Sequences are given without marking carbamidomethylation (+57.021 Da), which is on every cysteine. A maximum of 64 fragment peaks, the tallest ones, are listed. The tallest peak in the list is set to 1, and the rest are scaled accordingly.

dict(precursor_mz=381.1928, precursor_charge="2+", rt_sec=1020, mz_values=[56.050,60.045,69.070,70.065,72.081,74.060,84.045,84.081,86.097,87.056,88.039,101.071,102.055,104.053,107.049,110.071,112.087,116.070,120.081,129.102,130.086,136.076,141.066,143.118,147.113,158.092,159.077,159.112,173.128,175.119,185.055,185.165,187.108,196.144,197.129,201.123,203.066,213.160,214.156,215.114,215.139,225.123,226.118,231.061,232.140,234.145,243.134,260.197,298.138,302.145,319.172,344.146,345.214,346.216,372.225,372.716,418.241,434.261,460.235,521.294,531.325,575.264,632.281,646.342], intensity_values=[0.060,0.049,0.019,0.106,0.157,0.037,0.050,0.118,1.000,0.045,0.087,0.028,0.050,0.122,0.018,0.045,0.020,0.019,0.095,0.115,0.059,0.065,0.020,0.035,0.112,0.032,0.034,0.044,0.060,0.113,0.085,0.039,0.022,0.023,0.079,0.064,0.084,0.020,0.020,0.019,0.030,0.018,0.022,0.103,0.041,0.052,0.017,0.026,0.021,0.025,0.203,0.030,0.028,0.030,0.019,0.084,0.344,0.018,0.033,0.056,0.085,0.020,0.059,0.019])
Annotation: y1 +R at 175.12; y2 +G at 232.14; y3 +S at 319.17; y4 +V at 418.24; y5 +I at 531.33; b2 +DD at 231.06; b3 +I at 344.15; y1-NH3 at 158.09; y2-NH3 at 215.11; y3-NH3 at 302.15; a1 at 88.04; a2 at 203.07; int VS-CO at 159.11; int IV-CO at 185.17; int VS at 187.11; int IV at 213.16; immonium S at 60.05; immonium V at 72.08; immonium L/I at 86.10; immonium R-NH3 at 112.09
Potential peptides:
#1 DDIVSGR | 99%
Chemical formula: C30H52N10O13
Theoretical neutral mass: 760.3715 Da
Precursor error: -0.6 ppm
Matched intensity: 54%
Bonds covered: 5 of 6
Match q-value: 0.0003
Precursor neutral mass: 760.371 Da
Order taken from the database: none

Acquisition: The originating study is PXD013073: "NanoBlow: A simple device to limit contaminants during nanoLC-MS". The material is from Mus musculus. The digesting enzyme was trypsin. Fragmentation: HCD; instrument: Q Exactive.